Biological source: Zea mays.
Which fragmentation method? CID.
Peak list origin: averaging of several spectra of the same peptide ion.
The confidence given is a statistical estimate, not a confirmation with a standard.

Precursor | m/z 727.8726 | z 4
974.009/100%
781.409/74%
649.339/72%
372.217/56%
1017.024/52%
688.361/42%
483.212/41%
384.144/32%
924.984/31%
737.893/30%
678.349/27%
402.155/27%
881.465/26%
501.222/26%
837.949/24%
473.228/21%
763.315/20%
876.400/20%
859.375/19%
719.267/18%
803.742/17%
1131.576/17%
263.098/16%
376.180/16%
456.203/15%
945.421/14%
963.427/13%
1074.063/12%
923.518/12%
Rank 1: GENTVFDISPSSLSVSVEHSHLTIPQK
Match confidence: 99%
Runners-up: -
Chemical formula: C127H202N34O44
Calculated mass: 2907.4614 Da
Explained intensity: 80%
Explained peaks: 263.098: int FD, 372.217: y3, 376.180: int FDI, 384.144: b4-H2O, 402.155: b4, 473.228: a5, 483.212: b5-H2O, 501.222: b5, 649.339: y18+++, 678.349: y19+++, 688.361: y12++, 737.893: y13++, 763.315: b7, 781.409: y14++, 837.949: y15++, 859.375: b8-NH3, 876.400: b8, 881.465: y16++, 923.518: y8, 924.984: y17++, 945.421: b9-H2O, 963.427: b9, 1017.024: y19++